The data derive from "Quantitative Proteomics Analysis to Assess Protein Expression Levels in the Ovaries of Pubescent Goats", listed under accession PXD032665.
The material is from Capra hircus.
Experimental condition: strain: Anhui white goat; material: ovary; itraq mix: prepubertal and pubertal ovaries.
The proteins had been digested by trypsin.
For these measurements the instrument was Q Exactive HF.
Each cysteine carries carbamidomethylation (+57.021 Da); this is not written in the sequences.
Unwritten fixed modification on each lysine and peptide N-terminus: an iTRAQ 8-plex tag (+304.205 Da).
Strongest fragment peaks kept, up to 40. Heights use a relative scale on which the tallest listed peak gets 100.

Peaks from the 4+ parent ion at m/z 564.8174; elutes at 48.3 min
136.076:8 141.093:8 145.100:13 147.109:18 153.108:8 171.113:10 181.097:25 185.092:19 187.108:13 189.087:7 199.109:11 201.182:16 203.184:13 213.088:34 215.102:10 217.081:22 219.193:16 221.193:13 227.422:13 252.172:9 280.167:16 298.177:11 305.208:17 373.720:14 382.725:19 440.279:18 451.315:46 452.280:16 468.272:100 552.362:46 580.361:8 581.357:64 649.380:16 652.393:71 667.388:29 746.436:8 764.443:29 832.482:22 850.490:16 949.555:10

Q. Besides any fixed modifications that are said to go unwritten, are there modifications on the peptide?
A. The answer is no.

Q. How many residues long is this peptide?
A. 15 amino acid residues.

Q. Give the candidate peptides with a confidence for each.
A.
* YIAPTVLTDVDPDTK (firm)

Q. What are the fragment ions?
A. 451.315 is y1 +K, 552.362 is y2 +T, 667.388 is y3 +D, 764.443 is y4 +P, 382.725 is y4²⁺, 468.272 is b1 +Y, 581.357 is b2 +I, 652.393 is b3 +A, 850.490 is b5 +PT, 949.555 is b6 +V, 649.380 is y3-H2O, 746.436 is y4-H2O, 373.720 is y4-H2O²⁺, 832.482 is b5-H2O, 440.279 is a1, 185.092 is int DP-CO, 187.108 is int DV-CO, 189.087 is int TD-CO, 213.088 is int DP, 215.102 is int DV, 217.081 is int TD, 136.076 is immonium Y, 305.208 is intact tag